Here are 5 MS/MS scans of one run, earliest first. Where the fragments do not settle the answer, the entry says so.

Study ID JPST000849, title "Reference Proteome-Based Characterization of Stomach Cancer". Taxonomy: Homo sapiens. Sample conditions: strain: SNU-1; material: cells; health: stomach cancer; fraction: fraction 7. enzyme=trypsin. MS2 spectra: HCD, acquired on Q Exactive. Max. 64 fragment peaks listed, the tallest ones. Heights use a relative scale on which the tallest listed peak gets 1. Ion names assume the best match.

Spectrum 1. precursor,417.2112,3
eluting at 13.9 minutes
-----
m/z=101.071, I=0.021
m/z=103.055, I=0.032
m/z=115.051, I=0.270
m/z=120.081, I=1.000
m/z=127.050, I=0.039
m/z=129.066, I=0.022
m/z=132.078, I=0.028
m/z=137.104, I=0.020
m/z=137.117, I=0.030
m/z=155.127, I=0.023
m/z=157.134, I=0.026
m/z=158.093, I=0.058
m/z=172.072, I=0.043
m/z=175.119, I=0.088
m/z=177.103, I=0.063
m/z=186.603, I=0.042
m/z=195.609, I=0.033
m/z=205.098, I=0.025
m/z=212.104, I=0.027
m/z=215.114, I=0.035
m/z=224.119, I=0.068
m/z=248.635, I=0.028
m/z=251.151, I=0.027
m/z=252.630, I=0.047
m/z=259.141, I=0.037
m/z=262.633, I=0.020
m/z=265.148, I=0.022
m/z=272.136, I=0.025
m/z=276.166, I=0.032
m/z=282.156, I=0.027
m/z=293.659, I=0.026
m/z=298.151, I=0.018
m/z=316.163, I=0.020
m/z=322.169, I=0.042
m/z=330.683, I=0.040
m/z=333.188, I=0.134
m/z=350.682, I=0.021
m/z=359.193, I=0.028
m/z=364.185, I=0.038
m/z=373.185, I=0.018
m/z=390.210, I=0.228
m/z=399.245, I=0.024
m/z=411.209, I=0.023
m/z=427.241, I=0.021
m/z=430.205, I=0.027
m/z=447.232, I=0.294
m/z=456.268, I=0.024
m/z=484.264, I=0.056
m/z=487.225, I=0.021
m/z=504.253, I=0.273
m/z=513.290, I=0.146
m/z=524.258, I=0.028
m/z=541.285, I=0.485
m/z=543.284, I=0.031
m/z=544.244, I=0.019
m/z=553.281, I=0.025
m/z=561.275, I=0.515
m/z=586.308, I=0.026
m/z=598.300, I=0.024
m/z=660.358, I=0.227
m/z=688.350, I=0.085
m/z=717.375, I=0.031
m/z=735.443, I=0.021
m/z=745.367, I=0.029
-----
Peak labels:
y1 +R: 175.119
y2 +T: 276.166
y3 +G: 333.188
y4 +G: 390.210
y4 2+: 195.609
y5 +G: 447.232
y5 2+: 224.119
y1-NH3: 158.093
y2-NH3: 259.141
y3-NH3: 316.163
y4-NH3: 373.185
y4-H2O 2+: 186.603
y5-NH3: 430.205
y5-H2O 2+: 215.114
precursor-H2O 3+: 411.209
int(GGG): 172.072
Leading candidate: [Acetyl]-AAIYGGVEGGGTR
Reliability: highly likely, 90%
Lower-ranked matches: none close

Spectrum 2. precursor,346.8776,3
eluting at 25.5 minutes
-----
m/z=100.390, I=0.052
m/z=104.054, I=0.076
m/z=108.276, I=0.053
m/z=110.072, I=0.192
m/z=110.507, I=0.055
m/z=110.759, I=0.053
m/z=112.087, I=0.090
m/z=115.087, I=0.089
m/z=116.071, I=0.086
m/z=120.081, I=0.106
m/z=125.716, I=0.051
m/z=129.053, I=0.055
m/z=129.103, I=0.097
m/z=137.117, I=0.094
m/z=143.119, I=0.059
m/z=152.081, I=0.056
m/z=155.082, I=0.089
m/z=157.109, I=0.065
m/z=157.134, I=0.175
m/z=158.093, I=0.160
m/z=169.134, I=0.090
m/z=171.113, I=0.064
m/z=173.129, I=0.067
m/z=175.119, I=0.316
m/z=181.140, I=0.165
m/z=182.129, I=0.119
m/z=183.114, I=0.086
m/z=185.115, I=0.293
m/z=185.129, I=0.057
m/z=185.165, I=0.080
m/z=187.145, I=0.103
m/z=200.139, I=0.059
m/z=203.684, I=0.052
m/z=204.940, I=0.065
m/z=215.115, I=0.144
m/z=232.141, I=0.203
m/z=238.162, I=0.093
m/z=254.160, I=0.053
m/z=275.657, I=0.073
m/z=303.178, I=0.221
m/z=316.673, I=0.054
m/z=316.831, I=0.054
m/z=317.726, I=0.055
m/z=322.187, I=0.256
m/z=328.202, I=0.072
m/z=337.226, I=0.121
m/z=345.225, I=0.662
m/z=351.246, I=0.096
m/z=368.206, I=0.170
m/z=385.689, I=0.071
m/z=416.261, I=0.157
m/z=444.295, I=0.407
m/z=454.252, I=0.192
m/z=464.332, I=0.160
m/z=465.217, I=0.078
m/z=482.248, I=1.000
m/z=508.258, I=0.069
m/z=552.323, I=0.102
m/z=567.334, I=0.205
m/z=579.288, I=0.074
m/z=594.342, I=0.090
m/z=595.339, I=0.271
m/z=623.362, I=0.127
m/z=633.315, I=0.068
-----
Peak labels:
y1 +R: 175.119
y2 +G: 232.141
y3 +I: 345.225
y4 +V: 444.295
b2 +RP: 254.160
b3 +N: 368.206
b4 +N: 482.248
b5 +L: 595.339
y1-H2O: 157.109
y1-NH3: 158.093
y2-NH3: 215.115
y3-NH3: 328.202
b4-NH3: 465.217
a4: 454.252
a5: 567.334
int(IG-CO): 143.119
int(IG): 171.113
R-NH3 immonium: 112.087
Leading candidate: RPNNLVIGR
Reliability: almost certain, 99%
Lower-ranked matches: none close

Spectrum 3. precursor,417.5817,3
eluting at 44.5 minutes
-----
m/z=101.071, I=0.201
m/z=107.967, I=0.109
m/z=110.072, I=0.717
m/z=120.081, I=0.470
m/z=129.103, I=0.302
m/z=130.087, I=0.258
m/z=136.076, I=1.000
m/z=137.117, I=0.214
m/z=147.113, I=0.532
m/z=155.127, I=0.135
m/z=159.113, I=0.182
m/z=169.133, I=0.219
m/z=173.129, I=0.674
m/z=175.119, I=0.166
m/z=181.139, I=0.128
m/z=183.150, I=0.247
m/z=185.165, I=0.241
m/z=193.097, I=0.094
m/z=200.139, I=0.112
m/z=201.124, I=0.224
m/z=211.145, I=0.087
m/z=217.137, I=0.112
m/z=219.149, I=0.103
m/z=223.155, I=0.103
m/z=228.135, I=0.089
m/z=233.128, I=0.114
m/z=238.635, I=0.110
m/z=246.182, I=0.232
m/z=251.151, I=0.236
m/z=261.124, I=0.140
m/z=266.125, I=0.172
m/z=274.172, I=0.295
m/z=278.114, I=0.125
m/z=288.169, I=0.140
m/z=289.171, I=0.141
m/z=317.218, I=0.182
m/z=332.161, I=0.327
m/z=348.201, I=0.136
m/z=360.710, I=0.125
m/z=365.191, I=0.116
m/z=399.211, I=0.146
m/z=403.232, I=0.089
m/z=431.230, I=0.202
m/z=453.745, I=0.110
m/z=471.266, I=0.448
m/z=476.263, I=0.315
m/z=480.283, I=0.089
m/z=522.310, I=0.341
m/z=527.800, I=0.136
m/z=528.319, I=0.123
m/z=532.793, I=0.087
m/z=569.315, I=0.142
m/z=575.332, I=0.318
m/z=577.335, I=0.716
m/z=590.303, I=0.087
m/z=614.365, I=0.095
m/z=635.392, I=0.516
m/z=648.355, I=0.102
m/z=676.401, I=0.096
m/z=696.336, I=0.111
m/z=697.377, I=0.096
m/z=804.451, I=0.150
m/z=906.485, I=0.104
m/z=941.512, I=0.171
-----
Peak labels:
y1 +K: 147.113
y2 +V: 246.182
y3 +A: 317.218
y3 2+: 159.113
y4 +Y: 480.283
y5 +P: 577.335
y5 2+: 289.171
y6 +V: 676.401
y7 +Q: 804.451
y8 +H: 941.512
y8 2+: 471.266
y9 2+ +L: 527.800
b5: 575.332
b5 2+: 288.169
y1-H2O: 129.103
y1-NH3: 130.087
a2: 169.133
int(PL-CO): 183.150
int(QV-CO): 200.139
int(PL): 211.145
int(LH-CO): 223.155
int(QV): 228.135
int(PY-CO): 233.128
int(LH): 251.151
int(PY): 261.124
int(HQ): 266.125
int(PYA): 332.161
int(PLH): 348.201
int(HQV): 365.191
int(VPYA): 431.230
int(PLHQ): 476.263
Q immonium: 101.071
H immonium: 110.072
Y immonium: 136.076
Leading candidate: VPLHQVPYAVK
Reliability: almost certain, 99%
Lower-ranked matches: none close

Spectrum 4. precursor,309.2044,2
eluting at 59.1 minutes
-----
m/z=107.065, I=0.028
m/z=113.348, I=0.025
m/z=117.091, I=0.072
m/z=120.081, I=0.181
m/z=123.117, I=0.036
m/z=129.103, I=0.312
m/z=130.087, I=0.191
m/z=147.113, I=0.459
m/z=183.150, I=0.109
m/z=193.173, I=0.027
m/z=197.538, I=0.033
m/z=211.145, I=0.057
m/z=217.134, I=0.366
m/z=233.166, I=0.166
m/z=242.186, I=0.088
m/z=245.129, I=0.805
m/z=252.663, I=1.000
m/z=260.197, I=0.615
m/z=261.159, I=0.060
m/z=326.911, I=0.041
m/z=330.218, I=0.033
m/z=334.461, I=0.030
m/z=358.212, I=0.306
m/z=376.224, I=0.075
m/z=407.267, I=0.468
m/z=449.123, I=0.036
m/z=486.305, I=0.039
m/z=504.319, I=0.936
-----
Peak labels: none made
Leading candidate: no reliable match

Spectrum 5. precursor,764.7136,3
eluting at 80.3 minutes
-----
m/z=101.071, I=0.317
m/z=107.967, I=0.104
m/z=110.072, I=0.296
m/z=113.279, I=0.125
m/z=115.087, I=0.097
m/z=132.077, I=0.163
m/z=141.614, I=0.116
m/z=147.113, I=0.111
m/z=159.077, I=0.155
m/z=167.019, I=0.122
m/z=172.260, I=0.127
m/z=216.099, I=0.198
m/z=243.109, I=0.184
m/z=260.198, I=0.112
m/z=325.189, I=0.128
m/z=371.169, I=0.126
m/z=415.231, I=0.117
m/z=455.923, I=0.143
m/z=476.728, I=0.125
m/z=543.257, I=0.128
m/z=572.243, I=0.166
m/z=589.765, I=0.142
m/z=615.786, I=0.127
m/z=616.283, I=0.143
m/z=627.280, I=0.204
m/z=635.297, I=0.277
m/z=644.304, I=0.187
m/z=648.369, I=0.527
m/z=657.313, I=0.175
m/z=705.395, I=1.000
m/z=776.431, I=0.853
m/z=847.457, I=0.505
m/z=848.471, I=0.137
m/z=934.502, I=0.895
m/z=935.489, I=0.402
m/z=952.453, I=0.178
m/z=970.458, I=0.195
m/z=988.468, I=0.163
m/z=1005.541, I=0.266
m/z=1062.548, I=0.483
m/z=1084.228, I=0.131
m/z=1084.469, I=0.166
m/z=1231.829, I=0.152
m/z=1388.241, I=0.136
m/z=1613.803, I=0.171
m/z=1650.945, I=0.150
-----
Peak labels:
y1 +K: 147.113
y2 +L: 260.198
y6: 648.369
y7 +G: 705.395
y8 +A: 776.431
y9 +A: 847.457
y10 +S: 934.502
y11 +A: 1005.541
y12 +G: 1062.548
b5: 572.243
b9: 988.468
b11 2+ +NQ: 615.786
b12 2+ +G: 644.304
y9-H2O 2+: 415.231
b9-H2O: 970.458
b10-NH3 2+: 543.257
b12-H2O 2+: 635.297
int(TG): 159.077
int(TN): 216.099
int(NQ): 243.109
int(NQGA): 371.169
Q immonium: 101.071
H immonium: 110.072
b11 2+ isotope: 616.283
Leading candidate: ETGFHLTTTNQGASAAGPGFSLK
Reliability: almost certain, 99%
Lower-ranked matches: none close